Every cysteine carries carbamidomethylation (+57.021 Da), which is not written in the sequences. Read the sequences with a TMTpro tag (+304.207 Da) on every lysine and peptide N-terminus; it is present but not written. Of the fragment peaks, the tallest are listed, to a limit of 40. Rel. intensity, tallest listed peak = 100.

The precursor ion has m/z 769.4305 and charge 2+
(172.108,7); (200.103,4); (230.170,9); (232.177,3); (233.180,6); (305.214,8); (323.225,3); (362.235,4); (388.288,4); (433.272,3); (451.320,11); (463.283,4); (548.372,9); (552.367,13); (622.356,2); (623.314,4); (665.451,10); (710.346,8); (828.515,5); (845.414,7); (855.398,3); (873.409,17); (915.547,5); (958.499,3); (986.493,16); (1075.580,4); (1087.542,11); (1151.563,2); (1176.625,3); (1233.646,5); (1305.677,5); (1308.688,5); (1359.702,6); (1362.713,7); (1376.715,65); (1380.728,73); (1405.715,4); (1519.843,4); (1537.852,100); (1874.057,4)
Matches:
1) GTCSYLTK (prob. 0.99)
Formula: C55[13C]14H114N12[15N]4O20S; Theoretical neutral mass: 1536.8467 Da; Precursor mass error: -0.2 ppm; Share of listed intensity explained: 50%; Bond coverage: 7 of 7; Protein match: Phosphorylase b kinase regulatory subunit (Phkb, A0A8I5Y5Q0); Protein positions: 1064-1071; Organism: Rattus norvegicus; Measured neutral mass: 1536.846 Da
Matched peaks: 1537.85 = precursor, 873.41 = b5, 986.49 = b6, 552.37 = y2, 451.32 = y1, 1087.54 = b7, 665.45 = y3, 710.35 = b4, 305.21 = cleaved tag, 845.41 = a5, 915.55 = y5, 828.52 = y4, 623.31 = b3, 1075.58 = y6, 362.24 = b1, 463.28 = b2, 958.50 = a6, 855.40 = b5-18, 1176.63 = y7

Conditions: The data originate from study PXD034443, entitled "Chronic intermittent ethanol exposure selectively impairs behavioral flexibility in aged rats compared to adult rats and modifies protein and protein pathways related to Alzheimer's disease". The sample was taken from Rattus norvegicus. Recorded for this sample: material: hippocampus; time: aged (70 weeks old at start); tmt mix: ethanol gavage and water gavage rats; fraction: 10. Protease for the digest: trypsin. The experiment used Q Exactive HF as its mass spectrometer.